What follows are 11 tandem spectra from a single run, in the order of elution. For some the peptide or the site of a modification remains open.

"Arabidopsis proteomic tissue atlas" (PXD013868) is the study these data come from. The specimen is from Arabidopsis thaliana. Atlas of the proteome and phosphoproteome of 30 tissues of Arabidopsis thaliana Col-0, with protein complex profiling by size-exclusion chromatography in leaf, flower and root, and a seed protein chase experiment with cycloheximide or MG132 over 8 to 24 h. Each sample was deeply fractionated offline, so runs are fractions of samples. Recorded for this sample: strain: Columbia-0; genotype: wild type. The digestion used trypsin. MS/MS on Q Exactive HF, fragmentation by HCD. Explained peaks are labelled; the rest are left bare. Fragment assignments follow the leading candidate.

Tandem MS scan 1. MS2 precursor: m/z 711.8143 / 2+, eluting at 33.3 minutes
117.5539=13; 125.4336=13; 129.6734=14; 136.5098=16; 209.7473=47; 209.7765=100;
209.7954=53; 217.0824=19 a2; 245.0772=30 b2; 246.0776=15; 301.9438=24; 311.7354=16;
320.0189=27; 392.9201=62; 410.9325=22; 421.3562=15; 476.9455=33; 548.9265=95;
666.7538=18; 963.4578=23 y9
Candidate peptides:
  DESQGSEESVEVK 60%
  none of these 40%

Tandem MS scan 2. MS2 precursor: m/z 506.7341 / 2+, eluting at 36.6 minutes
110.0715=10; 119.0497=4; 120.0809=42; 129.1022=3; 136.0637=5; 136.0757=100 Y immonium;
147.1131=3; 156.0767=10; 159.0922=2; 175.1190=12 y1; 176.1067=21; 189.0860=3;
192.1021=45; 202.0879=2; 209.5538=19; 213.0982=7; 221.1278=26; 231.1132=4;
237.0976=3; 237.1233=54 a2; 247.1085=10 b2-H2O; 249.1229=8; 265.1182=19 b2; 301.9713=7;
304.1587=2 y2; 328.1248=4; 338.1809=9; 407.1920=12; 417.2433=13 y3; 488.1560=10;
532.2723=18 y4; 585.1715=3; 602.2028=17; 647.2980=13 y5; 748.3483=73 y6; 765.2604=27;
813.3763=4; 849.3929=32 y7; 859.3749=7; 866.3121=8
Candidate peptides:
  YTTDDIER 99%
Chemical formula: C42H65N11O18
Bond coverage: 7 of 7
Residues whose order the peaks leave open: none

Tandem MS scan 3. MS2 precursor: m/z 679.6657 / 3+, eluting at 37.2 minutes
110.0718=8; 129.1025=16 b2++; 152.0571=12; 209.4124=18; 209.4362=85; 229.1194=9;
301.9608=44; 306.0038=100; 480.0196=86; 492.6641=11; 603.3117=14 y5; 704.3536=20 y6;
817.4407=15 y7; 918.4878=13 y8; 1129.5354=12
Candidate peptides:
  KKEENEETMTLTAEQQK 90%
Chemical formula: C83H141N23O34S
Bond coverage: 5 of 16
Residues whose order the peaks leave open: E3-M9, A13-K17

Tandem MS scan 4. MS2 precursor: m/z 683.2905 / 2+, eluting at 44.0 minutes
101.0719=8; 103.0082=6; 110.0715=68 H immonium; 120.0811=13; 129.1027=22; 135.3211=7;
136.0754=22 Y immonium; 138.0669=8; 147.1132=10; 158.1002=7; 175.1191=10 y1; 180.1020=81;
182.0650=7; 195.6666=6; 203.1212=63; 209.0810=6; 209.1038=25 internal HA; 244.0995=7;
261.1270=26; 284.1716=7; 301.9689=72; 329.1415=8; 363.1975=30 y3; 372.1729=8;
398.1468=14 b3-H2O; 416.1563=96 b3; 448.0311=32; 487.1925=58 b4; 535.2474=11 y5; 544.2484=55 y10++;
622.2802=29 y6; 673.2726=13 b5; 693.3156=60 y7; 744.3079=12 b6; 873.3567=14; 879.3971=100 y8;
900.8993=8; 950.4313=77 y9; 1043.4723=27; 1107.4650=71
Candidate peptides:
  DYHAWASGDTSR 90%
Chemical formula: C58H80N18O21
Bond coverage: 8 of 11
Organism: Arabidopsis thaliana
Residues whose order the peaks leave open: D1-Y2, G8-D9, T10-S11

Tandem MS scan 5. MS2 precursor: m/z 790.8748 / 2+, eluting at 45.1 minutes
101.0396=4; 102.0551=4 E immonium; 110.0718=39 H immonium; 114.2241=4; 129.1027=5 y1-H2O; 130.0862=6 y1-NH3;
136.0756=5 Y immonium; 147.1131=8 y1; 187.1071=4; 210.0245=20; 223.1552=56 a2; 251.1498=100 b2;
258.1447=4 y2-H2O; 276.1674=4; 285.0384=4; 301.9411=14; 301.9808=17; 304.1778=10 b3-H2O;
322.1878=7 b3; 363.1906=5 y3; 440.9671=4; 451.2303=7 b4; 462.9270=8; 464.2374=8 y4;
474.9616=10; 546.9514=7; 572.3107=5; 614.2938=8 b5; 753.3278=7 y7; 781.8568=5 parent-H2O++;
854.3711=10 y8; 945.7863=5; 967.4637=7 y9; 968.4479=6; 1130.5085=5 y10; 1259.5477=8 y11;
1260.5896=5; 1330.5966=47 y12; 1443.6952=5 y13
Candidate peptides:
  HLAEYITSSDTSEK 99%
Chemical formula: C67H105N17O27
Bond coverage: 10 of 13
Residues whose order the peaks leave open: S8-D10, S12-E13

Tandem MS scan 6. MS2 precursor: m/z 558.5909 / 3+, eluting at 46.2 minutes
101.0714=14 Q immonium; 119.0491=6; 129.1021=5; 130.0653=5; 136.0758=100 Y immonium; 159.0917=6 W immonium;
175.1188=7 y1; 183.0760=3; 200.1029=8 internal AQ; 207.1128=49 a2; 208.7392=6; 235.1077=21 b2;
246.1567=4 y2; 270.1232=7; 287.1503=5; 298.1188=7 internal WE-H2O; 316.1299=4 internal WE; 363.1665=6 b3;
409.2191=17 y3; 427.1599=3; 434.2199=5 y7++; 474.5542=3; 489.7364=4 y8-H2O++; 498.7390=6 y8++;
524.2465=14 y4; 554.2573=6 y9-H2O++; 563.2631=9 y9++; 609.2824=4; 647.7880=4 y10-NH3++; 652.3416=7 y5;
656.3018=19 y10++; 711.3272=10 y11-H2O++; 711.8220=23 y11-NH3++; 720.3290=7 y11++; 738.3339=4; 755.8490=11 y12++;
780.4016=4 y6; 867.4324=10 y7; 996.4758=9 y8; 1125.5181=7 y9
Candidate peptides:
  YAQWEESQKDYAR 99%
Chemical formula: C74H104N20O25
Bond coverage: 12 of 12
Residues whose order the peaks leave open: none

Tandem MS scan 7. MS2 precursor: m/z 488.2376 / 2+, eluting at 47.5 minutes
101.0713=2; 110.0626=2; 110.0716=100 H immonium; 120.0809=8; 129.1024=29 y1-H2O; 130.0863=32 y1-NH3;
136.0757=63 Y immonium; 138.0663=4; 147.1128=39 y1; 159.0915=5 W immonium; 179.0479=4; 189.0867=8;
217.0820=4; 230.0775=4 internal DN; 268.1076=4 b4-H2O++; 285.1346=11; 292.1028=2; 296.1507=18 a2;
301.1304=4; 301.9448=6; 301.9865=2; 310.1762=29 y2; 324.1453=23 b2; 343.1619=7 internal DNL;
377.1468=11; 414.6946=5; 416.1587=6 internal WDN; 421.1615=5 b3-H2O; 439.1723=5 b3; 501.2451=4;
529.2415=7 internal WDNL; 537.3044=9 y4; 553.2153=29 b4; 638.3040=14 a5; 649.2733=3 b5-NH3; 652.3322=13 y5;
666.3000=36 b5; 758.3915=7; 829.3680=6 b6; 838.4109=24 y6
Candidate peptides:
  HWDNLYK 99%
Chemical formula: C46H62N12O12
Bond coverage: 6 of 6
Residues whose order the peaks leave open: none

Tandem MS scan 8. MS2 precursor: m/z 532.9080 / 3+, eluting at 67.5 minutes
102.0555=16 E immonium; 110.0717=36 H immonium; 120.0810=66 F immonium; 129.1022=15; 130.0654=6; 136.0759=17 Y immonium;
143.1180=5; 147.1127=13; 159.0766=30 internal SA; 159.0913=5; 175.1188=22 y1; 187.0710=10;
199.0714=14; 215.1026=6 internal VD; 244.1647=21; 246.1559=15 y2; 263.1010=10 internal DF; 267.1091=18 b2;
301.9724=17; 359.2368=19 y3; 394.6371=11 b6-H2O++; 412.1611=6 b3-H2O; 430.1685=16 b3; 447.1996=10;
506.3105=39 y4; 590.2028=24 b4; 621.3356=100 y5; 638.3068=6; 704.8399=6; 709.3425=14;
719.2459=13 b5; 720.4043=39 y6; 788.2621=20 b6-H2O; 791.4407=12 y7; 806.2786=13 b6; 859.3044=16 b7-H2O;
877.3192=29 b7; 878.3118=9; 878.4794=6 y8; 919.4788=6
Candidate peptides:
  HEYC[Carbamidomethyl]ESAVDFIAR 99%
Chemical formula: C69H101N19O23S
Bond coverage: 11 of 12
Organism: Arabidopsis thaliana
Residues whose order the peaks leave open: H1-E2

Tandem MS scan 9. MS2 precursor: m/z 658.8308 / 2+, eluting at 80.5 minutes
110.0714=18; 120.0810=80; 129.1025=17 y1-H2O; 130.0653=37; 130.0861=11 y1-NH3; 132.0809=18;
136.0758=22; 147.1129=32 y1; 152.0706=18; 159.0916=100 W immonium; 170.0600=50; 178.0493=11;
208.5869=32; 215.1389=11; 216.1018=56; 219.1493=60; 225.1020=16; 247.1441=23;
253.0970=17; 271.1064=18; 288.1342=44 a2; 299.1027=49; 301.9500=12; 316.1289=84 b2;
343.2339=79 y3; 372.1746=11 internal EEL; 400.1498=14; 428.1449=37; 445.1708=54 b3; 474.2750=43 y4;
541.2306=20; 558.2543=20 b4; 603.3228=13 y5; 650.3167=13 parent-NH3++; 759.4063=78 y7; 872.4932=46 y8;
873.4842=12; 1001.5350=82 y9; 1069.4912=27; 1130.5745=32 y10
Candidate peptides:
  WEELVGEMPVK 99%
Chemical formula: C60H93N13O18S
Bond coverage: 8 of 10
Residues whose order the peaks leave open: V5-G6, P9-V10

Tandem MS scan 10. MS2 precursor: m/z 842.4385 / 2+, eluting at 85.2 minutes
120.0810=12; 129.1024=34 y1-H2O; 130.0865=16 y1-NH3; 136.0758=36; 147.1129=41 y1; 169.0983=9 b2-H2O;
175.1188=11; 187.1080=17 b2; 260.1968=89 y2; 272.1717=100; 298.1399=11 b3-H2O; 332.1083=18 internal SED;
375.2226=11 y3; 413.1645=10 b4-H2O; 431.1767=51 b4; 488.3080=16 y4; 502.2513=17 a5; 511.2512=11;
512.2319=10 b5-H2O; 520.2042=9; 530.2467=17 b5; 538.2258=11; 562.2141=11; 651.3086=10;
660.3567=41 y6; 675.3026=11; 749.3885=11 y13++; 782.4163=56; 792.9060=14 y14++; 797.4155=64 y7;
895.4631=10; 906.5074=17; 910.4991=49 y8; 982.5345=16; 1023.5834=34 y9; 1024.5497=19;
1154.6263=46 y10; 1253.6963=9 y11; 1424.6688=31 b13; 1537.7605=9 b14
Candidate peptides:
  VSEDVMLLHGDLDLK 99%
Chemical formula: C73H122N18O25S
Bond coverage: 12 of 14
Residues whose order the peaks leave open: E3-D4, G10-D11

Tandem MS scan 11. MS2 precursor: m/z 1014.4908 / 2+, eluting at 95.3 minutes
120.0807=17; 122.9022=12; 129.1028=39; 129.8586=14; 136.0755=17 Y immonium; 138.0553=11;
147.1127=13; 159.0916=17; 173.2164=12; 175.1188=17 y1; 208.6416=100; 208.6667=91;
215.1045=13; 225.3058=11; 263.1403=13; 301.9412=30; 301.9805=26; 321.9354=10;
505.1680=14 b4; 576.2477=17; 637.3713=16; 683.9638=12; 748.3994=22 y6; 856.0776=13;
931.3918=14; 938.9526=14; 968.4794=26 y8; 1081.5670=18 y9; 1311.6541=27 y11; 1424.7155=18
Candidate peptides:
  TC[Carbamidomethyl]QDVITELGYPYEAIR 90%
Chemical formula: C89H138N22O30S
Bond coverage: 6 of 16
Residues whose order the peaks leave open: T1-D4, V5-I6, T7-E8, G10-Y11, P12-I16